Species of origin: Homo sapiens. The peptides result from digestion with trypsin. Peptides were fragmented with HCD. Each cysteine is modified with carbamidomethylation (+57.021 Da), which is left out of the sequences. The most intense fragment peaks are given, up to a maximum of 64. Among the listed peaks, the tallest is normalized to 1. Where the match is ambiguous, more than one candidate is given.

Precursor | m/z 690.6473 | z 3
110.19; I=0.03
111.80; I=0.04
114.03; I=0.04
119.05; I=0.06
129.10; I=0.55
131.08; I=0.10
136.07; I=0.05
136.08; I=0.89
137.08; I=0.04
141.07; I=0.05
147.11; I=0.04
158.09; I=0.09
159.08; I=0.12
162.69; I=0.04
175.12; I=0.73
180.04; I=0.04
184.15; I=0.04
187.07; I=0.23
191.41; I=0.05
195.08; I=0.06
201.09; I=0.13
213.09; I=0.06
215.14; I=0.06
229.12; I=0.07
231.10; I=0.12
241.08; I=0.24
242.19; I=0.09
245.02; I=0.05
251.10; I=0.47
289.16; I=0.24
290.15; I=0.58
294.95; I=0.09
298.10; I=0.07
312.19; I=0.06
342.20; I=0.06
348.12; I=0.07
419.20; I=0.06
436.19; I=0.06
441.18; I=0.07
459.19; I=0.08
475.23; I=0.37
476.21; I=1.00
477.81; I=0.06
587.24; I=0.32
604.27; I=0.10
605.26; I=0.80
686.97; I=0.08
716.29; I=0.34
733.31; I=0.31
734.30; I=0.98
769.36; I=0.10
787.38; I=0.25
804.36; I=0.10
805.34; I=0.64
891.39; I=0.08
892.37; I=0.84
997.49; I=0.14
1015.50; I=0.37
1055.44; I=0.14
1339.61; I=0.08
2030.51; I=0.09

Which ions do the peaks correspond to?
175.12 → y1
290.15 → y2
419.20 → y3
476.21 → y4
605.26 → y5
734.30 → y6
805.34 → y7
892.37 → y8
1055.44 → y9
242.19 → b2
787.38 → b7
1015.50 → b9
158.09 → y1-NH3
459.19 → y4-NH3
587.24 → y5-H2O
716.29 → y6-H2O
769.36 → b7-H2O
997.49 → b9-H2O
131.08 → internal-SA-CO
141.07 → internal-SA-H2O
159.08 → internal-SA
187.07 → internal-EG
201.09 → internal-AE
213.09 → internal-TE-H2O
229.12 → internal-ID
231.10 → internal-TE
251.10 → internal-YS
136.08 → Imm-Y
137.08 → Imm-Y isotope

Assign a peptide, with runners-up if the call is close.
LKTEEGEIDYSAEEGEN[+0.9840]R
Probability correct: 98%